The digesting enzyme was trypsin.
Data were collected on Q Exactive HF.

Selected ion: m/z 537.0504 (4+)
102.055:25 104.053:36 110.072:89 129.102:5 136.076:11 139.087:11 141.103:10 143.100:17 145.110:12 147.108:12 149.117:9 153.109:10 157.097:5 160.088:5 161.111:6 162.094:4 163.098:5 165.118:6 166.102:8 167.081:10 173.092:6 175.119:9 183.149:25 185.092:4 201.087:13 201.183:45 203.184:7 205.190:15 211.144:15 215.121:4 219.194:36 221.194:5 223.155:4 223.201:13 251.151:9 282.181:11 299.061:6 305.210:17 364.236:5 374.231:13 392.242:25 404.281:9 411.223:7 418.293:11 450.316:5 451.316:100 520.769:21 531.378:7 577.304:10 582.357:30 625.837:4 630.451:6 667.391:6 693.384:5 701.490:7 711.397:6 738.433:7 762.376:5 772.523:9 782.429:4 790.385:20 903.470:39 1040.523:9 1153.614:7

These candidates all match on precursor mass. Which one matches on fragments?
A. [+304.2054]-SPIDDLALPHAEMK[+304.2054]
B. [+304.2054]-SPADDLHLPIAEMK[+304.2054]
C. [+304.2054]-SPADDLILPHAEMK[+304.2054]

Candidate B, [+304.2054]-SPADDLHLPIAEMK[+304.2054].

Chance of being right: 99%
Ions assigned:
451.316 → y1
110.072 → imm H
903.470 → b6
104.053 → imm M
582.357 → y2
392.242 → b1
183.149 → internal-LP-CO
102.055 → imm E
520.769 → b7^2+
790.385 → b5
305.210 → cleaved tag
211.144 → internal-LP
201.087 → internal-AE
282.181 → internal-PIA
577.304 → b8^2+
251.151 → internal-LH
1040.523 → b7
411.223 → internal-PIAE
1153.614 → b8
173.092 → internal-AE-CO
711.397 → y3
693.384 → y3-H2O
364.236 → internal-LHL
625.837 → b9^2+
782.429 → y4
223.155 → internal-LH-CO